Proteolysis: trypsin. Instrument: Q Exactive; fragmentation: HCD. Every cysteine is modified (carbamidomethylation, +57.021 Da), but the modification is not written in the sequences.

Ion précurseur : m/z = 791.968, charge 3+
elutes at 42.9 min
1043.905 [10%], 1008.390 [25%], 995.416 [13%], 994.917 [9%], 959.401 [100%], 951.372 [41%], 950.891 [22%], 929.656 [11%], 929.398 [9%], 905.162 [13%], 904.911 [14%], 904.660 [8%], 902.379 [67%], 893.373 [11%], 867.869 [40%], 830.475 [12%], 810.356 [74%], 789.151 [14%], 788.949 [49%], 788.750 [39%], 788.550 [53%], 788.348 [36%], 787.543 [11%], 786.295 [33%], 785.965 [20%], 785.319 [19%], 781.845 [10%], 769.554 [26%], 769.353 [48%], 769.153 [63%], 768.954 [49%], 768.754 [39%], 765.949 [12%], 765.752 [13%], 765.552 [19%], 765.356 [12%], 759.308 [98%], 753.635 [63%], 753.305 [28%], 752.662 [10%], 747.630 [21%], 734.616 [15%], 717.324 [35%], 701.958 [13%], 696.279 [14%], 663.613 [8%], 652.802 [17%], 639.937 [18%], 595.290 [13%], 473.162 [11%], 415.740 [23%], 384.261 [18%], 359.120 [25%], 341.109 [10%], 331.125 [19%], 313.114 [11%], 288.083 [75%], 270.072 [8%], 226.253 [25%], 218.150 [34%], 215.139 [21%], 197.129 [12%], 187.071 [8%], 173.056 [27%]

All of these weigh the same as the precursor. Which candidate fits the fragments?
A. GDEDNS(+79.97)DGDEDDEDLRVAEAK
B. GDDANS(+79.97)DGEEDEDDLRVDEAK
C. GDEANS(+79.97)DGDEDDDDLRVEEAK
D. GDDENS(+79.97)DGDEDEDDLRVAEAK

Which one? B, GDDANS(+79.97)DGEEDEDDLRVDEAK. Matched b and y ions per candidate: 2 for A, 16 for B, 5 for C and 4 for D.

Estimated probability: 99%
Annotated peaks: 959.401 is y17-H3PO4++; 759.308 is precursor-H3PO4+++; 288.083 is b3; 810.356 is y14++; 902.379 is y16-H3PO4++; 951.372 is y16++; 867.869 is y15++; 717.324 is y12++; 218.150 is y2; 786.295 is precursor-NH3+++; 173.056 is b2; 1008.390 is y17++; 359.120 is b4; 415.740 is y7++; 785.965 is precursor-H2O+++; 331.125 is a4; 652.802 is y11++; 734.616 is y19+++; 696.279 is y18+++; 595.290 is y10++; 995.416 is y18-H3PO4++ isotope; 830.475 is y7; 473.162 is b5; 1043.905 is y18++; 781.845 is y13++; 341.109 is b4-H2O; 994.917 is y18-H3PO4++; 270.072 is b3-H2O; 187.071 is internal-DA